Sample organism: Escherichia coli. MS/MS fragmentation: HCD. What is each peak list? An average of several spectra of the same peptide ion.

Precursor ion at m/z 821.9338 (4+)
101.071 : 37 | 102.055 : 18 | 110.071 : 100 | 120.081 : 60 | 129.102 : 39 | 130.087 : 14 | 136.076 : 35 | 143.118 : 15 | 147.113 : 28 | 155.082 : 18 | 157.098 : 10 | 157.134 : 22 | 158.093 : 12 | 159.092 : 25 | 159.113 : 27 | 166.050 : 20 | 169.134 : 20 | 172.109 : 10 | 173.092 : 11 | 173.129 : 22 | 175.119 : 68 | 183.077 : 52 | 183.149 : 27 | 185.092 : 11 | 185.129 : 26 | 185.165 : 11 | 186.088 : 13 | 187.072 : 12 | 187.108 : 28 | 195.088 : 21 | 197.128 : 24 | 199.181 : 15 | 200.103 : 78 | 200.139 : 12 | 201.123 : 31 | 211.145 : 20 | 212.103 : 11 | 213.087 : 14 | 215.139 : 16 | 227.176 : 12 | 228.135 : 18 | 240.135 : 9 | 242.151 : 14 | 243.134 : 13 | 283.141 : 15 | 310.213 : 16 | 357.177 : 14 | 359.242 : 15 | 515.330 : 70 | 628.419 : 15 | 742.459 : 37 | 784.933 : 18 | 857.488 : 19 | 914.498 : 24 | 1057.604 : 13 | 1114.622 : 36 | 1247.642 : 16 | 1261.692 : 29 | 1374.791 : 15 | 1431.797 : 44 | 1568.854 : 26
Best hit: AQTAQNQHNN[Deamidated]SPIVLVHGLFGSLDNLGVLAR
Probability correct: 30%
Also possible: AQTAQNQHN[Deamidated]NSPIVLVHGLFGSLDNLGVLAR, 30%; AQTAQN[Deamidated]QHNNSPIVLVHGLFGSLDNLGVLAR, 30%
Same sequence; the site is what is uncertain.
Source protein: Esterase YbfF (ybfF, P75736) | Position in protein: 7-37
Matched peaks under the best match: immonium Q = 101.071; immonium H = 110.071; immonium F = 120.081; int. GV-28 = 129.102; int. TA-18 = 155.082; int. GV = 157.098; int. LA-28 = 157.134; y1-17 = 158.093; a2 = 172.109; int. TA = 173.092; int. SL-28 = 173.129; y1 = 175.119; b2-17 = 183.077; int. PI-28 = 183.149; int. SP = 185.092; int. LA = 185.129; int. HG = 195.088; b2 = 200.103; int. NL-28 = 200.139; int. SL = 201.123; int. PI = 211.145; int. NL = 228.135; b3-18 = 283.141; int. PIV = 310.213; y3 = 359.242; y5 = 515.330; y6 = 628.419; y7 = 742.459; y15^2 = 784.933; y8 = 857.488; y10 = 1057.604; y11 = 1114.622; y12 = 1261.692; y13 = 1374.791; y14 = 1431.797; y15 = 1568.854